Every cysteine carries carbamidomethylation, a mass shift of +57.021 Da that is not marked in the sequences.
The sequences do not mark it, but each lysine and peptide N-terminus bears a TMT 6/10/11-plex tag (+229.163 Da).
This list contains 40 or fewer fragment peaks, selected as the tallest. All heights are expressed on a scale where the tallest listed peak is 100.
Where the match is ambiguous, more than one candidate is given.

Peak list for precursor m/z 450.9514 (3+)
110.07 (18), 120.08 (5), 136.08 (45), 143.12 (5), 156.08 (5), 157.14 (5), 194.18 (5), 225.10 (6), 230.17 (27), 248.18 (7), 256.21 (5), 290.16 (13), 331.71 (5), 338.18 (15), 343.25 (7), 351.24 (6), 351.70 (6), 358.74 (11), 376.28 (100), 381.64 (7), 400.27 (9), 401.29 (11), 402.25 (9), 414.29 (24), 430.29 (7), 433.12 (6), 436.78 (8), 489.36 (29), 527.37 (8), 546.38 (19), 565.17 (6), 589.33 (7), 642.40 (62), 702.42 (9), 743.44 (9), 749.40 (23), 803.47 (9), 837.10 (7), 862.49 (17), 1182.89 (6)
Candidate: LAIDYGIK, probability 0.50; else LALDYGIK, probability 0.50
What each peak is (first sequence):
m/z 376.28: y1+
m/z 642.40: b4+
m/z 136.08: Imm-Y
m/z 489.36: y2+
m/z 230.17: cleaved tag
m/z 414.29: b2+
m/z 546.38: y3+
m/z 862.49: b6+
m/z 527.37: b3+
m/z 343.25: b1+

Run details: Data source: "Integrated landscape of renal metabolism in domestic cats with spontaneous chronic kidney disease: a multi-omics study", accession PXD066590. Source species: Felis catus. Sample details: material: kidney medulla. Protease used: trypsin. Mass spectrometer used: Orbitrap Fusion Lumos.